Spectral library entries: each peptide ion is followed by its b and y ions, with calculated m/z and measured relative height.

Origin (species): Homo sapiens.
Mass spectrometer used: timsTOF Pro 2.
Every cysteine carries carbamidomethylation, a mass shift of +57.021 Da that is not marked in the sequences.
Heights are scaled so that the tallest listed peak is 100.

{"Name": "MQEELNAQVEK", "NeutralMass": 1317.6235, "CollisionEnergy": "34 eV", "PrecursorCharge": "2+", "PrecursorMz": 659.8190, "ms2": [[389.1489, 71, "b3"], [503.2824, 100, "y4"], [518.1915, 71, "b4"], [688.3624, 58, "y6"], [801.4465, 37, "y7"], [930.4891, 66, "y8"], [1059.5317, 49, "y9"]]}

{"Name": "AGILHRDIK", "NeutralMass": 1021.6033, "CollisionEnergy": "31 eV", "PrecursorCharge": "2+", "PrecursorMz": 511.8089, "ms2": [[242.1499, 10, "b3"], [355.2340, 17, "b4"], [492.2929, 22, "b5"], [531.3250, 100, "y4"], [668.3839, 92, "y5"], [781.4679, 32, "y6"]]}

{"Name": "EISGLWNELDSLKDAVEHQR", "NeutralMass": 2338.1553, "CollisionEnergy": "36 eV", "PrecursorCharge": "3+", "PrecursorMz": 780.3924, "ms2": [[243.1339, 71, "b2"], [303.1775, 13, "y2"], [387.1874, 38, "b4"], [440.2365, 64, "y3"], [491.7569, 69, "y8(2+)"], [500.2715, 13, "b5"], [548.2989, 56, "y9(2+)"], [569.2791, 26, "y4"], [591.8149, 72, "y10(2+)"], [649.3284, 100, "y11(2+)"], [668.3475, 41, "y5"], [686.3508, 49, "b6"], [705.8704, 52, "y12(2+)"], [739.3846, 48, "y6"], [770.3917, 79, "y13(2+)"], [800.3937, 66, "b7"], [827.4132, 47, "y14(2+)"], [854.4115, 63, "y7"], [920.4528, 50, "y15(2+)"], [950.4703, 13, "b17(2+)"], [976.9949, 30, "y16(2+)"], [982.5065, 14, "y8"], [1005.5056, 31, "y17(2+)"], [1049.0216, 42, "y18(2+)"], [1095.5906, 26, "y9"], [1182.6226, 60, "y10"], [1244.5793, 14, "b11"], [1539.7761, 26, "y13"]]}

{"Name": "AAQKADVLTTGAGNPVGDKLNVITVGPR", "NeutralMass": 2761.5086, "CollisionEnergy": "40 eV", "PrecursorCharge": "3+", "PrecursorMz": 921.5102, "ms2": [[470.2722, 100, "b5"], [933.0156, 85, "y19(2+)"], [983.5394, 29, "y20(2+)"], [1040.0814, 32, "y21(2+)"], [1056.5684, 28, "b11"], [1182.6477, 71, "y24(2+)"], [1298.6699, 14, "b14"]]}

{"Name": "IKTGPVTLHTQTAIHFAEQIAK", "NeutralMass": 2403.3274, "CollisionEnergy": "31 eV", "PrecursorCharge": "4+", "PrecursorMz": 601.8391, "ms2": [[343.2340, 23, "b3"], [472.2534, 41, "y8(2+)"], [588.3351, 39, "y5"], [614.8379, 12, "y11(2+)"], [659.3723, 100, "y6"], [797.9205, 75, "y14(2+)"], [806.4407, 13, "y7"], [943.4996, 55, "y8"], [947.5673, 33, "b9"], [954.5205, 24, "y17(2+)"], [1037.5576, 11, "b19(2+)"], [1056.5836, 66, "y9"], [1457.7747, 11, "y13"]]}

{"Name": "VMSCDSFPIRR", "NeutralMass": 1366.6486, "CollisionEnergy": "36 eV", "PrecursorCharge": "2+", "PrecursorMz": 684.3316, "ms2": [[231.1162, 44, "b2"], [318.1482, 18, "b3"], [478.1789, 22, "b4"], [541.3569, 100, "y4"], [593.2058, 19, "b5"], [680.2378, 26, "b6"], [688.4253, 19, "y5"], [775.4573, 52, "y6"], [890.4843, 10, "y7"], [1137.5470, 8, "y9"], [1193.5442, 8, "b10"], [1268.5874, 83, "y10"]]}

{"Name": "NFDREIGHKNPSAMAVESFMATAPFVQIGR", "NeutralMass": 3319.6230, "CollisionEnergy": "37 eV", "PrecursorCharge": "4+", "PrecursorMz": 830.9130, "ms2": [[408.7400, 81, "y7(2+)"], [444.2585, 100, "y8(2+)"], [473.2831, 48, "y4"], [549.2780, 17, "b9(2+)"], [606.2994, 42, "b10(2+)"], [719.4199, 72, "y6"], [816.4727, 27, "y7"], [834.8992, 58, "b15(2+)"], [884.4334, 57, "b16(2+)"], [948.9547, 67, "b17(2+)"], [988.5574, 63, "y9"], [992.4707, 34, "b18(2+)"], [1066.0049, 76, "b19(2+)"], [1190.6350, 31, "y11"]]}

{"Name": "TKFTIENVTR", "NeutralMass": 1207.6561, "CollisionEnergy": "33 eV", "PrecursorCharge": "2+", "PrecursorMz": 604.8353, "ms2": [[375.2350, 15, "y3"], [377.2183, 55, "b3"], [478.2660, 58, "b4"], [489.2780, 100, "y4"], [591.3501, 49, "b5"], [618.3206, 21, "y5"], [731.4046, 60, "y6"], [832.4523, 82, "y7"], [933.5040, 14, "b8"], [979.5208, 95, "y8"]]}

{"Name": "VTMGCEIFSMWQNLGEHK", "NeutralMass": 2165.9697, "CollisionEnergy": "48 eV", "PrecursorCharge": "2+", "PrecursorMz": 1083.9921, "ms2": [[284.1717, 43, "y2"], [389.1853, 16, "b4"], [413.2143, 87, "y3"], [470.2358, 44, "y4"], [549.2159, 16, "b5"], [678.2585, 52, "b6"], [697.3628, 32, "y6"], [791.3427, 36, "b7"], [938.4110, 100, "b8"], [1011.5007, 89, "y8"], [1025.4431, 38, "b9"], [1229.5731, 35, "y10"], [1376.6416, 49, "y11"], [1489.7256, 46, "y12"]]}

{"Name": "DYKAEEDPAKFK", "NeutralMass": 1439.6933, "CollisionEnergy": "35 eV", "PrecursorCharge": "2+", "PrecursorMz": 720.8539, "ms2": [[294.1812, 32, "y2"], [422.2762, 100, "y3"], [478.2296, 60, "b4"], [590.3661, 49, "y5"], [607.2722, 56, "b5"], [705.3930, 54, "y6"], [736.3148, 61, "b6"], [834.4356, 68, "y7"], [851.3417, 43, "b7"], [963.4782, 18, "y8"], [1034.5153, 77, "y9"], [1162.6102, 13, "y10"]]}

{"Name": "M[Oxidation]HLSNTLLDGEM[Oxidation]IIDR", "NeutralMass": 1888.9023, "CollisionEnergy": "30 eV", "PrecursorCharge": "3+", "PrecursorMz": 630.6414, "ms2": [[398.1856, 72, "b3"], [482.7238, 76, "y8(2+)"], [485.2177, 99, "b4"], [595.8079, 18, "y10(2+)"], [614.2874, 49, "b11(2+)"], [646.3317, 65, "y11(2+)"], [703.3532, 15, "y12(2+)"], [792.3920, 100, "y6"], [803.4113, 88, "y14(2+)"], [849.4135, 15, "y7"], [964.4404, 99, "y8"], [1077.5245, 61, "y9"], [1098.5248, 77, "b10"]]}

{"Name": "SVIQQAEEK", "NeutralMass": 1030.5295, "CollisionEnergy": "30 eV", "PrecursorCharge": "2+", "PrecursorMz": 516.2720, "ms2": [[300.1918, 55, "b3"], [405.1980, 86, "y3"], [476.2351, 13, "y4"], [604.2937, 63, "y5"], [732.3522, 32, "y6"], [845.4363, 100, "y7"]]}

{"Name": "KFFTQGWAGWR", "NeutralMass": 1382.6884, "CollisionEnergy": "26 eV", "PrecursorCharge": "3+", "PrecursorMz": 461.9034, "ms2": [[355.1870, 45, "b6(2+)"], [418.2197, 100, "y3"], [423.2391, 57, "b3"], [489.2568, 54, "y4"], [652.3453, 23, "b5"], [709.3668, 25, "b6"], [732.3576, 41, "y6"], [895.4461, 58, "b7"]]}